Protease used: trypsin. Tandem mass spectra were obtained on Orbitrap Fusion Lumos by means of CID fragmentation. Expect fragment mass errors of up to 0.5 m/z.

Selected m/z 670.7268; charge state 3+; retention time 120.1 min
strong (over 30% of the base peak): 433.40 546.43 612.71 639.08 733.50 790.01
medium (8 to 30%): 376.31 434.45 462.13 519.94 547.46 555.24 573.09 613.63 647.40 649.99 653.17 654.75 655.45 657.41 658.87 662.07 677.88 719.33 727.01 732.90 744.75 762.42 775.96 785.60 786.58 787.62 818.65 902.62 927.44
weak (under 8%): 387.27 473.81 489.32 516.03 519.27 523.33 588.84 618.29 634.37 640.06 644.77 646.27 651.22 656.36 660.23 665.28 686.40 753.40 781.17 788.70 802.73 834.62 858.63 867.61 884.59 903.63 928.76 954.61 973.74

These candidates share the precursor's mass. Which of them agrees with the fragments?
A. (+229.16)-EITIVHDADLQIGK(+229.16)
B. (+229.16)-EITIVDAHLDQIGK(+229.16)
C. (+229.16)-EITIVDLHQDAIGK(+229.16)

A - (+229.16)-EITIVHDADLQIGK(+229.16). Series b and y, matched ions: 16 for A, 12 for B and 10 for C.

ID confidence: very strong
Assignments:
376.31  y1
433.40  y2
434.45  y2 iso1
462.13  b6++
546.43  y3
547.46  y3 iso1
612.71  b9++
686.40  b4
719.33  y11++
732.90  b11++
785.60  b5
787.62  y5
788.70  y5 iso1
884.59  y6-H2O
902.62  y6
903.63  y6 iso1
973.74  y7